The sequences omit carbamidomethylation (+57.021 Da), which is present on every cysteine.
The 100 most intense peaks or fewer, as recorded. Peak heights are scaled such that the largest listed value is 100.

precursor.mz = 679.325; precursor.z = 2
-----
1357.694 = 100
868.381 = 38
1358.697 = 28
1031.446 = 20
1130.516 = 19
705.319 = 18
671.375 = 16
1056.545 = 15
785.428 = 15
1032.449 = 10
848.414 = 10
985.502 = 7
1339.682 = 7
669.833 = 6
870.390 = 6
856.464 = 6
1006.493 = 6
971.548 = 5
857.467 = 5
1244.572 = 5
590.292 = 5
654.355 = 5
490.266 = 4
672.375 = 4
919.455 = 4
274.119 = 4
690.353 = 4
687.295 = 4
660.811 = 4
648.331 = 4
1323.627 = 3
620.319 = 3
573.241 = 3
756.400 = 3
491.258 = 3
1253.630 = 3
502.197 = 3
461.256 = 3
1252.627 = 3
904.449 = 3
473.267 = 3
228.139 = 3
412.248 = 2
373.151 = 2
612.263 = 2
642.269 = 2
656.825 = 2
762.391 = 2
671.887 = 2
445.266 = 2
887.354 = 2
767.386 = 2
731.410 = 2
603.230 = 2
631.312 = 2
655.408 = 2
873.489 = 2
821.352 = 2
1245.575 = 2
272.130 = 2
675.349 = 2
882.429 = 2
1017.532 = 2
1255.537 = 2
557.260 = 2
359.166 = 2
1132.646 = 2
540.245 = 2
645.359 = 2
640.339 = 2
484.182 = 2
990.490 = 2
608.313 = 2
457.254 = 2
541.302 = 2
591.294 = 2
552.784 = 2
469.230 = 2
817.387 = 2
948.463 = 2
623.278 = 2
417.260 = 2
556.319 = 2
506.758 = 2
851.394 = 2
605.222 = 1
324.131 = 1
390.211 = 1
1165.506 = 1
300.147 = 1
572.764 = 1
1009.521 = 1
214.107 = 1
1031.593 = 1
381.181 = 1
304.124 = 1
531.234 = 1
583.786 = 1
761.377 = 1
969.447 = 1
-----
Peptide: INVYYN(+0.98)EATGGR
How sure: confident
Other contenders: none found
Modified residues: deamidation on N6 | Molecular formula: C59H88N16O21 | Calculated monoisotopic mass: 1356.6310 Da | Explained intensity: 23% | Backbone bonds with an ion: 6 of 11 | Measured neutral mass: 1356.635 Da | Stretches of unproven order: I1-N2, E7-A8, T9-R12
Peak identities: y8 (868.381); y9 (1031.446); y10 (1130.516); y7 (705.319); y9 13C (1032.449); y6 (590.292); b4 (490.266); internal NVYY (540.245); y6 13C (591.294); y4 (390.211)

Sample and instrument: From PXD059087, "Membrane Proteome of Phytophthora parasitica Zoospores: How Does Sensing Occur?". Species sampled: Phytophthora nicotianae. Sample conditions: material: zoospore flagella membrane fraction; time: zoospore stage; medium: V8 liquid medium, then 2% water agar for 7 days, zoospores released in water; extract: membrane-enriched (Mem-PER), SDS-PAGE gel band in-gel tryptic digest. The protease here was trypsin. Analysis was carried out on timsTOF Pro.